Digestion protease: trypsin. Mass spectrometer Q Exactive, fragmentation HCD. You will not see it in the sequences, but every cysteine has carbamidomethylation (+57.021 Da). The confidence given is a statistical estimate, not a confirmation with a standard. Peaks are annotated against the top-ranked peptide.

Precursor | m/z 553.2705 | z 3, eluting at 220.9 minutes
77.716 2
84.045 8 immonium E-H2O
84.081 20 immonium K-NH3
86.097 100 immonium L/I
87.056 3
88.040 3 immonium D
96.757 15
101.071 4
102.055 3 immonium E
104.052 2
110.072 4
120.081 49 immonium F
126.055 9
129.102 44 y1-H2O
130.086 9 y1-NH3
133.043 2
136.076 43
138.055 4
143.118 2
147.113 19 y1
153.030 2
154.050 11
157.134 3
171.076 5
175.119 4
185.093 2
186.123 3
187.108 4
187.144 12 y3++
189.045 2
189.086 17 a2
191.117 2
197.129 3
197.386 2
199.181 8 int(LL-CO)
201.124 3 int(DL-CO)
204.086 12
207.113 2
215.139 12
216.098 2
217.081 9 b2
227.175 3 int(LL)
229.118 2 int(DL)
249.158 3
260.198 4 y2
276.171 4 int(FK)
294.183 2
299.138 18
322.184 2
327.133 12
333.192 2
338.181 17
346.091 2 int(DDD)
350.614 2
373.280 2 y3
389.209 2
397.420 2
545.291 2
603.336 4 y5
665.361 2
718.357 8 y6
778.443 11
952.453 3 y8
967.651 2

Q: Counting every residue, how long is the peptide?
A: Its length is 14 residues.

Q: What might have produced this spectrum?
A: SEFKVDSFDDDLLK
How sure: 0.99
Other contenders: none found

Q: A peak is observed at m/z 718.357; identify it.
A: The peak at m/z 718.357 belongs to y6, i.e. the last 6 residues (DDDLLK), charge 1+.